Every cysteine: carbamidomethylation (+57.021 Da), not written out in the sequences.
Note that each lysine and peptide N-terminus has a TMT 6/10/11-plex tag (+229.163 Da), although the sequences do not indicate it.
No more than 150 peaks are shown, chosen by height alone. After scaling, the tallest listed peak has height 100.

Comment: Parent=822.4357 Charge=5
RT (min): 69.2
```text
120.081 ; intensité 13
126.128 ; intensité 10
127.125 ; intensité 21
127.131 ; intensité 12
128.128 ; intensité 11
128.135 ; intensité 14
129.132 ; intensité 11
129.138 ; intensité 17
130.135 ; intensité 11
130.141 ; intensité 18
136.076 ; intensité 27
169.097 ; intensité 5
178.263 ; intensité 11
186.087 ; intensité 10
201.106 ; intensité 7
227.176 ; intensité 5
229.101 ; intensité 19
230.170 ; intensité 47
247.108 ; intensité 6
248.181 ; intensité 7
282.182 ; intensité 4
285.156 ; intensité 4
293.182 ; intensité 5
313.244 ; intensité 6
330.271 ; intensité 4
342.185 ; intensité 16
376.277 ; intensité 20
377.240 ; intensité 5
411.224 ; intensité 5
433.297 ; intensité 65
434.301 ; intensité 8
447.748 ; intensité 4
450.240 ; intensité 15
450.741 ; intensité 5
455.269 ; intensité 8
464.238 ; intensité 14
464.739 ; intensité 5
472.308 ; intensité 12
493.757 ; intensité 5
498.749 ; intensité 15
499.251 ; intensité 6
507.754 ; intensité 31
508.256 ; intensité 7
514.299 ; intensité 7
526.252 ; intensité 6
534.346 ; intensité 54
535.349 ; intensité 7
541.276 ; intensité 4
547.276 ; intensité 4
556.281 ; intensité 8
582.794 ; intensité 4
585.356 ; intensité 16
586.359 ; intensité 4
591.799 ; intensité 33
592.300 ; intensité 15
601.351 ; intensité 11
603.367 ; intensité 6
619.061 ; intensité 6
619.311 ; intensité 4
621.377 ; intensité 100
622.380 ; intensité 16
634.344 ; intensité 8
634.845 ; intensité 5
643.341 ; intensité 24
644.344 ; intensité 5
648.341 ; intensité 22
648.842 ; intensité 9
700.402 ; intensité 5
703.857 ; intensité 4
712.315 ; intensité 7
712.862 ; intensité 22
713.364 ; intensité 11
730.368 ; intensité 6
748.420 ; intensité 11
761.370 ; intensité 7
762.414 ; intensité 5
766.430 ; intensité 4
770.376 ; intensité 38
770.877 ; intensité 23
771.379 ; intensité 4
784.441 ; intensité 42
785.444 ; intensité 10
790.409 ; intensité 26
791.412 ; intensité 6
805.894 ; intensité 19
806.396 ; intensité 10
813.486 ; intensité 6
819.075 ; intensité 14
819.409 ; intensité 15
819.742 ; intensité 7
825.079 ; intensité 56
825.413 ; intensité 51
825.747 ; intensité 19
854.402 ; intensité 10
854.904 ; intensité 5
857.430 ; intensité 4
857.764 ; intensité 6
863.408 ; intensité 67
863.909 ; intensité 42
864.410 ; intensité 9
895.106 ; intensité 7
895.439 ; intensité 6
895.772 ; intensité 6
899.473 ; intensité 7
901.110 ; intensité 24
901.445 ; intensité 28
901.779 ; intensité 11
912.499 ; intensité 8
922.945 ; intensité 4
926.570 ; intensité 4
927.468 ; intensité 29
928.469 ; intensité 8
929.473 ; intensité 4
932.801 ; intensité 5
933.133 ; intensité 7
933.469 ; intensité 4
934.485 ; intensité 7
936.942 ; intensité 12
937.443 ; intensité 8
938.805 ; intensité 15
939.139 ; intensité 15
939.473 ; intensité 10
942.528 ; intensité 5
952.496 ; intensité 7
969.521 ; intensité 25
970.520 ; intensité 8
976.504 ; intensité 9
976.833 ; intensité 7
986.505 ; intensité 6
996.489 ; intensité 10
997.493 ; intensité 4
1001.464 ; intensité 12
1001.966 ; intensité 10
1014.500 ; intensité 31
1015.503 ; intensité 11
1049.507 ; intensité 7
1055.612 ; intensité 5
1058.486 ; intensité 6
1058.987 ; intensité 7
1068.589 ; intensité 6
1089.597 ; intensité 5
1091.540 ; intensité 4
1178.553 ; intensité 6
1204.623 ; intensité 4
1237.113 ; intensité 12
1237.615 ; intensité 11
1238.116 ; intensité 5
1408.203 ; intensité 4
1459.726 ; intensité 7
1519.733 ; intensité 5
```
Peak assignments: 376.277 is y1 | 433.297 is y2 | 534.346 is y3 | 621.377 is y4 | 784.441 is y5 | 912.499 is y6 | 969.521 is y7 | 1068.589 is y8 | 377.240 is b1 | 514.299 is b2 | 643.341 is b3 | 790.409 is b4 | 927.468 is b5 | 464.238 is b5^2 | 1014.500 is b6 | 507.754 is b6^2 | 556.281 is b7^2 | 591.799 is b8^2 | 648.341 is b9^2 | 712.862 is b10^2 | 770.376 is b11^2 | 805.894 is b12^2 | 863.408 is b13^2 | 936.942 is b14^2 | 1001.464 is b15^2 | 1058.486 is b16^2 | 1237.113 is b17^2 | 825.079 is b17^3 | 857.430 is b18^3 | 901.110 is b19^3 | 938.805 is b20^3 | 976.504 is b21^3 | 603.367 is y4-18 | 766.430 is y5-18 | 447.748 is y6-18^2 | 952.496 is y7-17 | 996.489 is b6-18 | 498.749 is b6-18^2 | 547.276 is b7-18^2 | 582.794 is b8-18^2 | 703.857 is b10-18^2 | 761.370 is b11-18^2 | 854.402 is b13-18^2 | 762.414 is a4 | 899.473 is a5 | 986.505 is a6 | 169.097 is int(PA) | 186.087 is int(GQ) | 201.106 is int(PM-28) | 227.176 is int(IL) | 229.101 is int(PM) | 282.182 is int(PAL) | 285.156 is int(VGQ) | 342.185 is int(PMI) | 411.224 is int(PALE) | 455.269 is int(PMIL) | 472.308 is int(NK) | 526.252 is int(PALED) | 586.359 is int(KPM) | 601.351 is int(ENK) | 700.402 is int(NKPM) | 748.420 is int(FENK) | 120.081 is imm(F) | 136.076 is imm(Y) | 230.170 is whole tag | 126.128 is reporter ion | 127.125 is reporter ion | 127.131 is reporter ion | 128.128 is reporter ion | 128.135 is reporter ion | 129.132 is reporter ion | 129.138 is reporter ion | 130.135 is reporter ion | 130.141 is reporter ion | 434.301 is y2 isotope | 464.739 is b5^2 isotope | 499.251 is b6-18^2 isotope | 508.256 is b6^2 isotope | 535.349 is y3 isotope | 592.300 is b8^2 isotope | 622.380 is y4 isotope | 644.344 is b3 isotope | 648.842 is b9^2 isotope | 713.364 is b10^2 isotope | 770.877 is b11^2 isotope | 771.379 is b11^2 2nd isotope | 785.444 is y5 isotope | 791.412 is b4 isotope | 806.396 is b12^2 isotope | 825.413 is b17^3 isotope | 825.747 is b17^3 2nd isotope | 854.904 is b13-18^2 isotope | 857.764 is b18^3 isotope | 863.909 is b13^2 isotope | 864.410 is b13^2 2nd isotope | 901.445 is b19^3 isotope | 901.779 is b19^3 2nd isotope | 928.469 is b5 isotope | 929.473 is b5 2nd isotope | 937.443 is b14^2 isotope | 939.139 is b20^3 isotope | 939.473 is b20^3 2nd isotope | 970.520 is y7 isotope | 976.833 is b21^3 isotope | 997.493 is b6-18 isotope | 1001.966 is b15^2 isotope | 1015.503 is b6 isotope | 1058.987 is b16^2 isotope | 1237.615 is b17^2 isotope | 1238.116 is b17^2 2nd isotope
Best match: FHEFHSPALEDADFENKPMILLVGQYSTGK, secure, 99%
Formula: C180[13C]12H290N41[15N]3O53S | Mass error: +0.9 ppm | Explained intensity: 87% | Bond coverage: 29 of 29 | Neutral mass: 4107.142 Da | Order not fixed by the main ion series: none

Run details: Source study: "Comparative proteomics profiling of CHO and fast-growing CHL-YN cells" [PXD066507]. Sampled organism(s): Cricetulus griseus. Recorded for this sample: tmt channels: CHO-K1-IgG cells, CHL-YN-IgG cells, lung tissue (triplicates); fraction: 12. Cleaved with trypsin. Note that the data were acquired on Orbitrap Fusion Lumos with HCD fragmentation.